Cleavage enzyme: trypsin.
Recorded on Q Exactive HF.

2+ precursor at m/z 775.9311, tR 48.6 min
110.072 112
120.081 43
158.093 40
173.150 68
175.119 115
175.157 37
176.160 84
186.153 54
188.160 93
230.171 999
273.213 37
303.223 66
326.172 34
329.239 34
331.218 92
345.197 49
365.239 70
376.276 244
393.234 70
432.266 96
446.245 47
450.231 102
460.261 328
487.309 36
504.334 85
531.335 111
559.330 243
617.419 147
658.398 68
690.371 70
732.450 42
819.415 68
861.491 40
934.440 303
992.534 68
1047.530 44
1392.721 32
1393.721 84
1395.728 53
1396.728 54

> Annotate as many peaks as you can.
{"whole tag": 230.17, "b2": 460.26, "b6": 934.44, "y1": 376.28, "b3": 559.33, "y3": 617.42, "a3": 531.34, "a2": 432.27, "b1": 331.22, "y2": 504.33, "b4": 690.37, "b5": 819.42, "y6": 992.53, "a1": 303.22, "b7": 1047.53, "y4": 732.45, "y5": 861.49, "y2-17": 487.31}

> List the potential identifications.
[+229.1629]-TEVMEDLQK[+229.1629]
Probability: 99%

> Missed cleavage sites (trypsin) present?
No missed sites.